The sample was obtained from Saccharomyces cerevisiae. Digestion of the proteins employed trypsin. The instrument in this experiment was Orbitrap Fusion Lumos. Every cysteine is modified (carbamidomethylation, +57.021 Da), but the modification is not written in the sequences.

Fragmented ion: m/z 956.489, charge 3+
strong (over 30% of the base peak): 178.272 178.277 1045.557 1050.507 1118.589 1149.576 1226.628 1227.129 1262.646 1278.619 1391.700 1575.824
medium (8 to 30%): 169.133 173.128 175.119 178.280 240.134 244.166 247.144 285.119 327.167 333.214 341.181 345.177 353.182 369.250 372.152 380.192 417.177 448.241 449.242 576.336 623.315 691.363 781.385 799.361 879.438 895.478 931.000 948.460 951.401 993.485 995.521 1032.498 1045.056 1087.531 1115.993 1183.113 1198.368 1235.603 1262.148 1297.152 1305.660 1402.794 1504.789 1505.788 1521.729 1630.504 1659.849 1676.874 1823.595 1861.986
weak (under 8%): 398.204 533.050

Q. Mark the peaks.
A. 240.134 is b3-H2O | 247.144 is internal FV | 327.167 is b4-H2O | 333.214 is y3 | 345.177 is b4 | 398.204 is b5-H2O | 448.241 is y4 | 576.336 is y5 | 691.363 is y6 | 879.438 is y8 | 895.478 is y17++ | 931.000 is y18++ | 993.485 is y9 | 995.521 is y19++ | 1032.498 is y10-H2O | 1045.056 is y20++ | 1045.557 is y20++ 13C | 1050.507 is y10 | 1118.589 is y21++ | 1149.576 is y11 | 1183.113 is y22++ | 1226.628 is y23++ | 1262.148 is y24++ | 1262.646 is y24++ 13C | 1278.619 is y12 | 1297.152 is y25-NH3++ | 1305.660 is y25++ | 1391.700 is y13 | 1504.789 is y14 | 1505.788 is y14 13C | 1575.824 is y15 | 1659.849 is y16-NH3 | 1676.874 is y16

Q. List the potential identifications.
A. GSISASEFVEALTALLEVGNSTDKDSVK (confidence 0.99)

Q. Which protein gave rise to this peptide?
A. Cell division control protein 45 (CDC45, Q08032), residues 417 to 444.

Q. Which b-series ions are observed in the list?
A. b4.